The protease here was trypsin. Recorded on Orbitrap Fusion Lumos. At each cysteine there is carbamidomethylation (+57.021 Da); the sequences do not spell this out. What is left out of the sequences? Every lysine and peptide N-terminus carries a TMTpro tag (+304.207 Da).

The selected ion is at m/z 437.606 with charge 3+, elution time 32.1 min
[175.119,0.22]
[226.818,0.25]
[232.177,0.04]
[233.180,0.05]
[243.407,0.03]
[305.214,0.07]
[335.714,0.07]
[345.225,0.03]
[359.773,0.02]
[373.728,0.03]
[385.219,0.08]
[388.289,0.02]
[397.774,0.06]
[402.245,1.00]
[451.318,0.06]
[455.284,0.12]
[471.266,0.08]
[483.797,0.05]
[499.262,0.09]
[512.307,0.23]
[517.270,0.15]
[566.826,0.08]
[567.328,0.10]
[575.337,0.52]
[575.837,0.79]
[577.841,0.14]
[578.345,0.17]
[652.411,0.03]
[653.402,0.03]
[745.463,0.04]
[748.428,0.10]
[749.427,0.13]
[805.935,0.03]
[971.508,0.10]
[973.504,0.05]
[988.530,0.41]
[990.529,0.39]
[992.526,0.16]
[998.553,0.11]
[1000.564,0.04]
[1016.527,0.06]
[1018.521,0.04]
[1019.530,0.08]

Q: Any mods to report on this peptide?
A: Yep: deamidation on N3.

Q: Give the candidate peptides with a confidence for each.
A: GKN[+0.9840]GGIR
Confidence in the match: 99%

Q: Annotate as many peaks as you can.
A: y1 at 175.119; y3 at 345.225; y4 at 402.245; y5 at 517.270; b2 2+ at 397.774; b3 2+ at 455.284; b4 2+ at 483.797; b5 2+ at 512.307; y4-NH3 at 385.219; tag ion at 305.214